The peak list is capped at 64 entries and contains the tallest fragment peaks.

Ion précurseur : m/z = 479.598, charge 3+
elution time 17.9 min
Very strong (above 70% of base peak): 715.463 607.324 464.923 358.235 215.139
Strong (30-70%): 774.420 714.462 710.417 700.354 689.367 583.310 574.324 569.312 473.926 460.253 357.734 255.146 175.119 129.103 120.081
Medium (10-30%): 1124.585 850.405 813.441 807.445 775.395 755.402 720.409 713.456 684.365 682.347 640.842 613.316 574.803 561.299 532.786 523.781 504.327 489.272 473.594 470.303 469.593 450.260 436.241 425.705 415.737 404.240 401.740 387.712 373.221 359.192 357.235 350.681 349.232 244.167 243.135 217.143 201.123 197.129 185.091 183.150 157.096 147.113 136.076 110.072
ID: RRPGYSIFSTPR (confident, 99%)
Bond coverage: 9 of 11
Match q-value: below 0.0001
Protein match: Chorismate synthase (aroC, Q6LXL7)
Location: 46-57
Measured neutral mass: 1435.772 Da
Order taken from the database: P3-Y5
Explained peaks: 175.12 y1, 373.22 y3, 460.25 y4, 607.32 y5, 720.41 y6, 807.45 y7, 1124.59 y10, 640.84 y11²⁺, 359.19 b6²⁺, 415.74 b7²⁺, 489.27 b8²⁺, 532.79 b9²⁺, 583.31 b10²⁺, 255.15 y2-NH3, 450.26 b4-NH3, 613.32 b5-NH3, 700.35 b6-NH3, 350.68 b6-NH3²⁺, 813.44 b7-NH3, 523.78 b9-H2O²⁺, 574.80 b10-NH3²⁺, 473.59 precursor-H2O³⁺, 473.93 precursor-NH3³⁺, 120.08 Imm-F, 136.08 Imm-Y

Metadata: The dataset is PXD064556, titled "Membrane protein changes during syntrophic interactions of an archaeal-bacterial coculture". Species listed for the study: Nitratidesulfovibrio vulgaris str. Hildenborough and Methanococcus maripaludis S2. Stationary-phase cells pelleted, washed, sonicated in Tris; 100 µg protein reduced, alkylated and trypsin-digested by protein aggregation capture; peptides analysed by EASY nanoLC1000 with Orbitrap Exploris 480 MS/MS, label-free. Experimental condition: treatment: monoculture; material: whole cells; medium: CCMA medium, anaerobic, 37 °C; time: stationary phase. Enzyme: trypsin. Fragmentation was carried out by HCD, with Orbitrap Exploris 480 as the instrument.